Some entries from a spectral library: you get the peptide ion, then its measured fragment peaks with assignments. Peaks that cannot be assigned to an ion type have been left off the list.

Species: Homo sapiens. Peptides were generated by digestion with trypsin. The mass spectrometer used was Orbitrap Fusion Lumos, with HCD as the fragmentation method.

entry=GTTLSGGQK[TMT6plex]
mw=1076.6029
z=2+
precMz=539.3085
141.065   0.025 b2-H2O
173.129   0.016 int LS-CO
187.144   0.134 int TL-CO
201.124   0.026 int LS
215.139   0.026 int TL
230.171   0.199 tag ion
242.114   0.366 b3-H2O
260.124   0.021 b3
284.161   0.017 int TLS-H2O
302.172   0.024 int TLS
345.213   0.027 a4
353.210   0.027 y5 2+
355.198   0.045 b4-H2O
373.210   0.015 b4
376.277   0.309 y1
451.271   0.029 y7-H2O 2+
487.307   0.036 y2-NH3
504.336   0.090 y2
561.357   0.195 y3
601.351   0.019 y4-NH3
618.378   0.588 y4
687.400   0.045 y5-H2O
688.385   0.030 y5-NH3
705.410   1.000 y5
818.494   0.112 y6
P(correct): 99%